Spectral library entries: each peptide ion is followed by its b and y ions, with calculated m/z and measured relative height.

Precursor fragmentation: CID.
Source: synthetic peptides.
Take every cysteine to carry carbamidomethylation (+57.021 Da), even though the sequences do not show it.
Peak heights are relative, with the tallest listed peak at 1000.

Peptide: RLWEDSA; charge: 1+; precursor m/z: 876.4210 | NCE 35
'456.27' '20' <b3>; '585.31' '140' <b4>; '700.34' '1000' <b5>; '787.37' '50' <b6>

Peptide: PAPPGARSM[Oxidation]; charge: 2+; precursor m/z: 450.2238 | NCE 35
'169.10' '10' <b2>; '366.18' '1000' <y7^2+>; '634.30' '20' <y6>; '731.35' '30' <y7>

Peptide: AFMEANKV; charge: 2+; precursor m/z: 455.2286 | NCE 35
'219.11' '470' <b2>; '246.18' '60' <y2>; '346.18' '330' <y6^2+>; '350.15' '130' <b3>; '360.22' '100' <y3>;
'396.69' '940' <b7^2+>; '419.71' '70' <y7^2+>; '431.26' '250' <y4>; '479.20' '140' <b4>; '550.23' '80' <b5>;
'560.30' '400' <y5>; '664.28' '140' <b6>; '691.34' '1000' <y6>; '792.37' '820' <b7>; '838.41' '10' <y7>

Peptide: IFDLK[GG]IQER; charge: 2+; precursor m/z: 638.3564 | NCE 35
'261.16' '110' <b2>; '304.16' '100' <y2>; '366.21' '10' <b5^2+>; '376.19' '280' <b3>; '394.22' '70' <y5^2+>;
'432.22' '370' <y3>; '450.77' '100' <y6^2+>; '486.78' '30' <b7^2+>; '489.27' '70' <b4>; '508.28' '290' <y7^2+>;
'545.30' '610' <y4>; '551.30' '30' <b8^2+>; '581.81' '1000' <y8^2+>; '731.41' '270' <b5>; '787.44' '410' <y5>;
'844.49' '220' <b6>; '900.53' '240' <y6>; '972.55' '120' <b7>; '1015.55' '490' <y7>; '1101.59' '80' <b8>;
'1162.62' '20' <y8>

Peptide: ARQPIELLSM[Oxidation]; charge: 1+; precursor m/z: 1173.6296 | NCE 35
'356.20' '70' <b3>; '453.26' '60' <b4>; '566.34' '110' <b5>; '608.30' '30' <y5>; '695.38' '1000' <b6>;
'721.38' '20' <y6>; '808.47' '100' <b7>; '818.43' '50' <y7>; '921.55' '200' <b8>; '946.49' '60' <y8>;
'1008.58' '570' <b9>

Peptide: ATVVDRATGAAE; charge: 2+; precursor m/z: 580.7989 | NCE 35
'173.09' '20' <b2>; '219.10' '400' <y2>; '272.16' '40' <b3>; '290.13' '40' <y3>; '347.16' '260' <y4>;
'371.23' '90' <b4>; '407.72' '10' <b8^2+>; '436.24' '40' <b9^2+>; '445.22' '30' <y9^2+>; '448.20' '330' <y5>;
'471.75' '410' <b10^2+>; '486.26' '70' <b5>; '494.76' '250' <y10^2+>; '507.27' '680' <b11^2+>; '519.24' '90' <y6>;
'545.28' '40' <y11^2+>; '642.36' '130' <b6>; '675.34' '100' <y7>; '713.39' '330' <b7>; '790.37' '310' <y8>;
'814.44' '710' <b8>; '871.46' '180' <b9>; '889.44' '310' <y9>; '942.50' '1000' <b10>; '988.51' '140' <y10>;
'1013.54' '450' <b11>

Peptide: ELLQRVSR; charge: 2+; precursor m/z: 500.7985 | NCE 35
'175.12' '120' <y1>; '243.13' '100' <b2>; '262.15' '100' <y2>; '323.19' '20' <y5^2+>; '356.22' '20' <b3>;
'361.22' '170' <y3>; '370.23' '20' <b6^2+>; '379.74' '100' <y6^2+>; '436.28' '1000' <y7^2+>; '484.28' '40' <b4>;
'517.32' '20' <y4>; '640.38' '60' <b5>; '645.38' '30' <y5>; '739.45' '40' <b6>; '758.46' '20' <y6>;
'826.48' '180' <b7>

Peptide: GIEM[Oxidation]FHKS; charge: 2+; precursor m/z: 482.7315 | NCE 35
'171.11' '308' <b2>; '234.14' '500' <y2>; '300.16' '115' <b3>; '333.16' '77' <y5^2+>; '366.16' '115' <b6^2+>;
'371.20' '308' <y3>; '397.68' '539' <y6^2+>; '430.21' '1000' <b7^2+>; '447.19' '231' <b4>; '454.22' '654' <y7^2+>;
'518.27' '192' <y4>; '594.26' '115' <b5>; '665.31' '385' <y5>; '731.32' '923' <b6>; '794.35' '808' <y6>;
'859.41' '77' <b7>

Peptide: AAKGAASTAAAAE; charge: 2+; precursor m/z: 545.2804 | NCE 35
'219.10' '310' <y2>; '271.18' '30' <b3>; '290.13' '110' <y3>; '328.20' '30' <b4>; '361.17' '90' <y4>;
'365.20' '10' <b9^2+>; '399.24' '170' <b5>; '400.72' '210' <b10^2+>; '432.21' '70' <y5>; '436.24' '720' <b11^2+>;
'470.27' '240' <b6>; '471.75' '870' <b12^2+>; '474.24' '40' <y11^2+>; '509.76' '20' <y12^2+>; '533.26' '60' <y6>;
'557.30' '110' <b7>; '620.29' '140' <y7>; '658.35' '100' <b8>; '691.33' '80' <y8>; '729.39' '200' <b9>;
'800.43' '400' <b10>; '819.38' '60' <y10>; '871.46' '1000' <b11>; '942.50' '380' <b12>; '947.48' '30' <y11>

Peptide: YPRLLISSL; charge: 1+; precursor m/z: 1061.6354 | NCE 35
'417.22' '90' <b3>; '419.25' '10' <y4>; '530.31' '50' <b4>; '643.39' '80' <b5>; '645.42' '20' <y6>;
'756.48' '120' <b6>; '801.52' '1000' <y7>; '843.51' '90' <b7>; '898.57' '90' <y8>; '930.54' '400' <b8>

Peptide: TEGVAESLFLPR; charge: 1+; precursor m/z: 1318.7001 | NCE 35
'458.22' '10' <b5>; '532.32' '20' <y4>; '587.27' '20' <b6>; '645.41' '40' <y5>; '674.30' '10' <b7>;
'732.44' '490' <y6>; '787.38' '30' <b8>; '861.48' '30' <y7>; '932.52' '20' <y8>; '934.45' '20' <b9>;
'1031.59' '30' <y9>; '1047.54' '20' <b10>; '1088.61' '1000' <y10>; '1144.59' '10' <b11>; '1217.65' '20' <y11>

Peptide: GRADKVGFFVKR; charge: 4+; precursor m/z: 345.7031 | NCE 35
'143.09' '10' <b3^2+>; '175.12' '140' <y1>; '176.77' '60' <b5^3+>; '201.64' '30' <y3^2+>; '214.13' '50' <b2>;
'232.81' '10' <y5^3+>; '264.65' '30' <b5^2+>; '275.18' '150' <y4^2+>; '285.17' '390' <b3>; '303.21' '240' <y2>;
'314.18' '220' <b6^2+>; '326.84' '30' <b9^3+>; '327.54' '440' <y8^3+>; '348.71' '50' <y5^2+>; '359.87' '20' <b10^3+>;
'365.88' '20' <y9^3+>; '377.22' '1000' <y6^2+>; '389.56' '40' <y10^3+>; '400.19' '400' <b4>; '402.28' '220' <y3>;
'416.23' '80' <b8^2+>; '426.76' '510' <y7^2+>; '489.76' '60' <b9^2+>; '490.81' '60' <y8^2+>; '528.29' '240' <b5>;
'539.30' '10' <b10^2+>; '549.35' '120' <y4>

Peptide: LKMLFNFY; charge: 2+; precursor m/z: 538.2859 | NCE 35
'182.08' '210' <y1>; '242.19' '220' <b2>; '243.66' '20' <b4^2+>; '317.19' '10' <b5^2+>; '329.15' '610' <y2>;
'373.23' '170' <b3>; '374.21' '90' <b6^2+>; '443.19' '520' <y3>; '447.75' '160' <b7^2+>; '481.74' '130' <y7^2+>;
'486.31' '1000' <b4>; '590.26' '800' <y4>; '633.38' '700' <b5>; '703.34' '110' <y5>; '747.42' '320' <b6>;
'834.39' '440' <y6>; '894.49' '760' <b7>; '962.48' '70' <y7>